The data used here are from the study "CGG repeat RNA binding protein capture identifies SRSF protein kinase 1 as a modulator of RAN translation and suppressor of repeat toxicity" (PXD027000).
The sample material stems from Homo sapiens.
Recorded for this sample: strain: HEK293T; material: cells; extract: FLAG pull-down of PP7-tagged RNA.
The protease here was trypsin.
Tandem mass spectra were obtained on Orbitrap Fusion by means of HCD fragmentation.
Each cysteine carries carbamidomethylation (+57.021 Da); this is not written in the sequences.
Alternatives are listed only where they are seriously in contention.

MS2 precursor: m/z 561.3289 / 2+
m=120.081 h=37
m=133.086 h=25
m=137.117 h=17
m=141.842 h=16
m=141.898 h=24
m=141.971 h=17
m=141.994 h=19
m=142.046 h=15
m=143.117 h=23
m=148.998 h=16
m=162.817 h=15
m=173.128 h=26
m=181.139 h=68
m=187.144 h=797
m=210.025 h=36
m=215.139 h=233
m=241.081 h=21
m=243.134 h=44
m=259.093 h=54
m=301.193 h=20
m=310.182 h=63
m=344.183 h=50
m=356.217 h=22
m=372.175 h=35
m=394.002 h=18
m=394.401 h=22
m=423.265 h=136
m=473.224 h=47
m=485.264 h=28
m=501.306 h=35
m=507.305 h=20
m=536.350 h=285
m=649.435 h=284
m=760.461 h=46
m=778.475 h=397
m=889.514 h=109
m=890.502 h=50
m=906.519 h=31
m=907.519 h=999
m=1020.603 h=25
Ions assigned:
y1: 181.139
a2: 187.144
b2: 215.139
int EE-H2O: 241.081
int LE: 243.134
int EE: 259.093
y2: 310.182
b3: 344.183
int EIL: 356.217
int LEE: 372.175
y3: 423.265
b4: 473.224
int LEEI: 485.264
y4: 536.350
y5: 649.435
y6-H2O: 760.461
y6: 778.475
y7-H2O: 889.514
y7: 907.519
y8: 1020.603
Assignment: TLEEILLER(+6.02)
Certainty: 0.99
Modifications: a heavy SILAC label on R9 | Mass error: -0.2 ppm | Backbone bonds with an ion: 8 of 8 | Protein match: Zinc finger CCCH domain-containing protein 11A (ZC3H11A, O75152) | Protein positions: 360-368 | Residues whose order the peaks leave open: none